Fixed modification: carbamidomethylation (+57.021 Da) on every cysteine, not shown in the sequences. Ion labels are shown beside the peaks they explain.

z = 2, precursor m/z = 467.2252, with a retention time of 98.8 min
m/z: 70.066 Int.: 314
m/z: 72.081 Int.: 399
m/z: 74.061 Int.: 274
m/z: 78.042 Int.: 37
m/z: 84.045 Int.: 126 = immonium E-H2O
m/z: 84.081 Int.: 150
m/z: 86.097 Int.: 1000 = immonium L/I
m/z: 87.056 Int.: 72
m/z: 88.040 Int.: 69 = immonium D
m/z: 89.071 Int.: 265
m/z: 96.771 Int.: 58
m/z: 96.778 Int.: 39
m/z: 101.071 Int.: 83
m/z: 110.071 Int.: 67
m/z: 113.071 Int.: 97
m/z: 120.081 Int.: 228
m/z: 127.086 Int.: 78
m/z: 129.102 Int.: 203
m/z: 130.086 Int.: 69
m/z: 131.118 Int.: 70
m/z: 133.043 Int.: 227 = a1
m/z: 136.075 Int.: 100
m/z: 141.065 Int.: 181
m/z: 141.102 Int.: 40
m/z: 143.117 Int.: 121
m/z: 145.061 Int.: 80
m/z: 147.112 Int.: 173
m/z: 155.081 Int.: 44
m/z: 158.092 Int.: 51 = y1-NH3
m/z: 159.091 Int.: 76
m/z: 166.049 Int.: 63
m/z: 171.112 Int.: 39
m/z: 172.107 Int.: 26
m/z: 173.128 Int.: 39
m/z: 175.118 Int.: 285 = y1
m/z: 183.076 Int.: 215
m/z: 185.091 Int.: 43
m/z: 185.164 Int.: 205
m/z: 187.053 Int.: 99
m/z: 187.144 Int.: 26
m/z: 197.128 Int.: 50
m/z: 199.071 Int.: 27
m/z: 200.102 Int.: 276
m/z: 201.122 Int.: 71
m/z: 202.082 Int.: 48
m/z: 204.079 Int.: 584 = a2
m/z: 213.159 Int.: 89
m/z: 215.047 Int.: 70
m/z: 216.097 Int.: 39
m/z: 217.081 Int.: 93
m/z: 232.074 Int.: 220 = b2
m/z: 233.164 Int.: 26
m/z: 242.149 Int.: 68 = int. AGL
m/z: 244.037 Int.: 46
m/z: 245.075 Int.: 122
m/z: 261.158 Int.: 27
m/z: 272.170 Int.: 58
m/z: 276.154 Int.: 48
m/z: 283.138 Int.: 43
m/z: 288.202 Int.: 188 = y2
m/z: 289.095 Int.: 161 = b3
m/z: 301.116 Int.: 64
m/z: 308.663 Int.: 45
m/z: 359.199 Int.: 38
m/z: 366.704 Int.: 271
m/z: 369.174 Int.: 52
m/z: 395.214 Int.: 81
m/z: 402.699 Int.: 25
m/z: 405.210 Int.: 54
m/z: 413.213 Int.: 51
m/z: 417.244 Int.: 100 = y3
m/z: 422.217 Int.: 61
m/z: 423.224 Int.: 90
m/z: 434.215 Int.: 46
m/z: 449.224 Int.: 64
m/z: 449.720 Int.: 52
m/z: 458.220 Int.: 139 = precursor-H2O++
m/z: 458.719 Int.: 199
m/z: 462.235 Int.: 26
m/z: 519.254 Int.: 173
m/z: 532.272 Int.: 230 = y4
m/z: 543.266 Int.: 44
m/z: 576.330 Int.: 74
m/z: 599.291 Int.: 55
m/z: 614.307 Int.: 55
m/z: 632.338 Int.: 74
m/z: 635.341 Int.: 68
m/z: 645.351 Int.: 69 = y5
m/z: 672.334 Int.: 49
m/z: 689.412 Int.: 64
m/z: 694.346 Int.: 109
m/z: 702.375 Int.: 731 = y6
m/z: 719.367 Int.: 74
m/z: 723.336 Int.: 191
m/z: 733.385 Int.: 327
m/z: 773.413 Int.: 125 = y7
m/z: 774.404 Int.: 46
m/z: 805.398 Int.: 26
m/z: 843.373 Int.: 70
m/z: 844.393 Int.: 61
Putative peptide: CAGLDEIR (99%)
Mods: only the fixed ones | Precursor mass error: -2.9 ppm | Cleavages seen: 7 of 7 | Measured neutral mass: 932.436 Da | Residues whose order the peaks leave open: none
Probable second peptide in the scan: AQTIGWEK (2+), giving y1 147.112, b2 200.102, y2 276.154, y3 462.235, y4 519.254, y5 632.338, y6 733.385

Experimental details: Recorded for this sample: organism: Synechococcus; treatment: cyanophage infection. The peptides come from proteins digested with trypsin. These are HCD spectra acquired on Q Exactive.